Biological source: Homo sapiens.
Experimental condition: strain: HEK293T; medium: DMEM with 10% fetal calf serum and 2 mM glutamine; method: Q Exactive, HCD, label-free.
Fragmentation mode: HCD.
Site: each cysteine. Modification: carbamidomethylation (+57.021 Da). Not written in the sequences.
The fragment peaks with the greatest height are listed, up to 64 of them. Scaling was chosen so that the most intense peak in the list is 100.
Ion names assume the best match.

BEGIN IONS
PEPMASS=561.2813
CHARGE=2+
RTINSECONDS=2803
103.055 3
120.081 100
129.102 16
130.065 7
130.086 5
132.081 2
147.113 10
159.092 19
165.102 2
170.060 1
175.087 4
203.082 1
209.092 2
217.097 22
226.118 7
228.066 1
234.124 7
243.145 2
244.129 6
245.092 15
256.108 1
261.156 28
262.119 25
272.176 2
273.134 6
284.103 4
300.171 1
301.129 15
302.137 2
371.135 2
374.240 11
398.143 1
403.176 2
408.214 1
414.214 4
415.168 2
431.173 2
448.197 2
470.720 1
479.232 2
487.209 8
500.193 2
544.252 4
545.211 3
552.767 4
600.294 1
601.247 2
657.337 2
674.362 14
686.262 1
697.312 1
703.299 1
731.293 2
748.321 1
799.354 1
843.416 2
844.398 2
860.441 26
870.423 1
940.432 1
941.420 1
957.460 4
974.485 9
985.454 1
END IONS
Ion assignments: 147.11 is y1, 261.16 is y2, 374.24 is y3, 674.36 is y5, 860.44 is y6, 974.49 is y7, 262.12 is b2, 448.20 is b3, 748.32 is b5, 129.10 is y1-H2O, 130.09 is y1-NH3, 243.15 is y2-H2O, 244.13 is y2-NH3, 657.34 is y5-NH3, 843.42 is y6-NH3, 957.46 is y7-NH3, 479.23 is y7-NH3 2+, 245.09 is b2-NH3, 431.17 is b3-NH3, 545.21 is b4-NH3, 731.29 is b5-NH3, 234.12 is a2, 552.77 is parent-NH3 2+, 272.18 is int WI-CO, 273.13 is int NW-CO, 300.17 is int WI, 301.13 is int NW, 414.21 is int NWI, 487.21 is int WNW, 600.29 is int WNWI, 120.08 is imm(F), 159.09 is imm(W)
Candidate: FNWNWINK (confident)
Elemental formula: C55H72N14O12; Theoretical neutral mass: 1120.5454 Da; Share of listed intensity explained: 80%; Backbone bonds with an ion: 6 of 7; Protein match: Hypoxia-inducible factor 1-alpha inhibitor (HIF1AN, Q9NWT6); Location: 165-172; Precursor neutral mass: 1120.548 Da; Residues the ladder does not order: N4-W5